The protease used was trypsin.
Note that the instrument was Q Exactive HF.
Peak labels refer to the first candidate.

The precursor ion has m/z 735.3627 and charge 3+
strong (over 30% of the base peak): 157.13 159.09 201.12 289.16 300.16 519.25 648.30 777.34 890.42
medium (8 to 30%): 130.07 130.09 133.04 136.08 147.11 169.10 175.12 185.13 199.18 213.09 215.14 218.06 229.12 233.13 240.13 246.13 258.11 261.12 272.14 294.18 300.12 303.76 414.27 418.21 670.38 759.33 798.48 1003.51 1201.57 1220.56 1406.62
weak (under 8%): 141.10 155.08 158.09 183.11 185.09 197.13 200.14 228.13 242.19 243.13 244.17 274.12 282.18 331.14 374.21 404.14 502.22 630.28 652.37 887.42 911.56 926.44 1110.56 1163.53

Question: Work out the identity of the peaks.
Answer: 175.12 [y1 +R] | 289.16 [y2 +N] | 418.21 [y3 +E] | 519.25 [y4 +T] | 648.30 [y5 +E] | 777.34 [y6 +E] | 890.42 [y7 +I] | 1003.51 [y8 +L] | 1163.53 [y9 +C(cam)] | 1220.56 [y10 +G] | 185.13 [b2 +LA] | 300.16 [b3 +D] | 670.38 [b6 +LKE] | 1201.57 [b10] | 158.09 [y1-NH3] | 272.14 [y2-NH3] | 630.28 [y5-H2O] | 759.33 [y6-H2O] | 887.42 [y14-H2O++] | 652.37 [b6-H2O] | 157.13 [a2] | 201.12 [internal-DL-CO] | 215.14 [internal-IE-CO] | 218.06 [internal-GC(cam)] | 229.12 [internal-DL] | 242.19 [internal-LK] | 243.13 [internal-IE] | 246.13 [internal-C(cam)L-CO] | 258.11 [internal-EQ] | 274.12 [internal-C(cam)L] | 331.14 [internal-GC(cam)L] | 404.14 [internal-WGC(cam)] | 133.04 [imm C(cam)] | 159.09 [imm W]

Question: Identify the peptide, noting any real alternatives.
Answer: LADLKEQWGC(cam)LIEETENR - very strong